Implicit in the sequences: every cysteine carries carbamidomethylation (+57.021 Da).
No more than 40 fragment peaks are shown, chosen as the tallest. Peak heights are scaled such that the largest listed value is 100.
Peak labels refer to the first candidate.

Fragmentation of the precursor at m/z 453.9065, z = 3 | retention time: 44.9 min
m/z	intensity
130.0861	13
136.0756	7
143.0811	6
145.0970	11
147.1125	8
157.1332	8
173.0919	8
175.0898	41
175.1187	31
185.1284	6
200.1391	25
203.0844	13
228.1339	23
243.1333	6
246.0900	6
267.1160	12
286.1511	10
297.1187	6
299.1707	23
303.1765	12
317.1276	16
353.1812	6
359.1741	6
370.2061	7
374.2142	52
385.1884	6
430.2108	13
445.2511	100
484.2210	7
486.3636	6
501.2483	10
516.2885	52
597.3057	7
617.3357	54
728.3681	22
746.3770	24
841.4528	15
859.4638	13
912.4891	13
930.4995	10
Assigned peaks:
- y1 +R, 175.1187
- y2 +Q, 303.1765
- y3 +A, 374.2142
- y4 +A, 445.2511
- y5 +A, 516.2885
- y6 +T, 617.3357
- y7 +E, 746.3770
- y8 +L, 859.4638
- y9 +A, 930.4995
- b2 +AM, 203.0844
- b3 +N, 317.1276
- b4 +L, 430.2108
- b5 +A, 501.2483
- y2-NH3, 286.1511
- y7-H2O, 728.3681
- y8-H2O, 841.4528
- y9-H2O, 912.4891
- b5-NH3, 484.2210
- b6-NH3, 597.3057
- a2, 175.0898
- int. AA, 143.0811
- int. TA-CO, 145.0970
- int. LA-CO, 157.1332
- int. TA, 173.0919
- int. LA, 185.1284
- int. NL-CO, 200.1391
- int. NL, 228.1339
- int. LE, 243.1333
- int. MN, 246.0900
- int. NLA, 299.1707
- int. MNL, 359.1741
Top candidate: AMNLALETAAAQR
Certainty: 99%
Could also be: none close
Calculated monoisotopic mass: 1358.6976 Da | Matched intensity: 90% | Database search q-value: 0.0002 | Source protein: Disks large-associated protein 2 (Dlgap2, Q8BJ42) | Taxon: Mus musculus | Neutral mass: 1358.698 Da | Residues the ladder does not order: A1-M2

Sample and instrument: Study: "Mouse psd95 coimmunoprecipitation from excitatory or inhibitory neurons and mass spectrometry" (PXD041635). Taxon: Mus musculus. Recorded for this sample: genotype: PSD95-GFP knock-in, Cre in vGAT inhibitory neurons; neuron type: inhibitory; extract: GFP nanobody pull-down of PSD95 complexes. Protease: trypsin. Instrument: LTQ (fragmentation by HCD).